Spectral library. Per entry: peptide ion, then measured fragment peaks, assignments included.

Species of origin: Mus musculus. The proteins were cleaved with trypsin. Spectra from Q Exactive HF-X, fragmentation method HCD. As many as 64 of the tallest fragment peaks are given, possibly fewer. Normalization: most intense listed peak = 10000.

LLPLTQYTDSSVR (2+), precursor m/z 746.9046
x=104.053 y=2164
x=110.072 y=2911
x=120.081 y=1787
x=129.103 y=4407
x=147.113 y=1405
x=175.120 y=3187 = y1
x=183.150 y=4154
x=199.181 y=2694 = a2
x=202.082 y=5783
x=211.144 y=3084
x=216.017 y=2314
x=226.156 y=1292
x=227.177 y=1230 = b2
x=228.134 y=1919
x=244.165 y=2060
x=257.124 y=2744
x=262.151 y=4610
x=273.120 y=3079
x=286.177 y=1516
x=312.191 y=1235 = int(PLT)
x=344.156 y=1292
x=375.235 y=3640
x=428.255 y=3108
x=429.255 y=4366
x=439.232 y=1212
x=448.252 y=1397 = y4
x=457.240 y=1874
x=488.319 y=1189
x=520.243 y=1400 = y9-NH3 2+
x=554.798 y=2045
x=602.365 y=1523
x=611.344 y=1346
x=624.817 y=3217 = y11-H2O 2+
x=633.821 y=9615 = y11 2+
x=644.810 y=6098
x=661.390 y=3136
x=664.327 y=1859 = y6
x=697.802 y=6287
x=708.046 y=3344
x=708.381 y=1776
x=716.408 y=4995
x=730.385 y=10000
x=736.409 y=1627
x=738.385 y=1577 = precursor-NH3 2+
x=750.427 y=8694
x=764.407 y=2146
x=827.393 y=2618 = y7
x=829.489 y=5263 = b7
x=863.511 y=1805
x=867.449 y=2744
x=905.476 y=1812
x=924.466 y=6336
x=955.456 y=1915 = y8
x=958.532 y=2430
x=1008.486 y=1229
x=1037.547 y=3046
x=1056.495 y=4260 = y9
x=1067.601 y=3271
x=1072.578 y=2851
x=1093.498 y=1427
x=1108.586 y=3729
x=1138.645 y=2159
x=1159.609 y=4767
x=1266.642 y=3100 = y11
Confidence: firm